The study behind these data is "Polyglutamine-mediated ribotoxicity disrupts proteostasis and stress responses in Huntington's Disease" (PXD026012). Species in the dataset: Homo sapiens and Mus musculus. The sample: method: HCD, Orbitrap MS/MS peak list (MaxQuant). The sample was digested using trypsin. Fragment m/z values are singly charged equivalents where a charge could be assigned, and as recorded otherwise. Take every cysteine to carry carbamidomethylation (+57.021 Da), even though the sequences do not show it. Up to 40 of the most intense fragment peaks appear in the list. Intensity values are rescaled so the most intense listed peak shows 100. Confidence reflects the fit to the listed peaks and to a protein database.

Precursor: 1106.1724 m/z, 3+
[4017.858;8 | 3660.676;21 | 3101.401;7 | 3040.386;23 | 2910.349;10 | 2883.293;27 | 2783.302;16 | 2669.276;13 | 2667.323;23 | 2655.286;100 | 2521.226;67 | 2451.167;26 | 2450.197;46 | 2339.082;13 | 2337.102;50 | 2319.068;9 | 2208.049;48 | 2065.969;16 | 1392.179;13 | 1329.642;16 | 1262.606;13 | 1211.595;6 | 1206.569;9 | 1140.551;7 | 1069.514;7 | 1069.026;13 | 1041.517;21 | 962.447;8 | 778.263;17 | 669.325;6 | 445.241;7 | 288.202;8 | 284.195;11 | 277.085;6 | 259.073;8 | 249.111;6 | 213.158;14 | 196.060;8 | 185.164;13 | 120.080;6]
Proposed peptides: {"EM(ox)EENFALEAANYQDTIGRLQDEIQNMK": 0.90}
Monoisotopic mass: 3315.5024 Da
Intensity explained: 41%
Protein match: Vimentin (Vim, P20152)
Position in protein: 346-373
Organism: Mus musculus
Order not fixed by the main ion series: E1-M2, E3-F6, N12-K28
Identified fragments: 120.080 imm(F), 259.073 b2-H2O, 277.085 b2, 778.263 b6-H2O, 1069.026 y18++, 2065.969 y17, 2208.049 y19, 2319.068 y20-H2O, 2337.102 y20, 2450.197 y21, 2521.226 y22, 3040.386 y26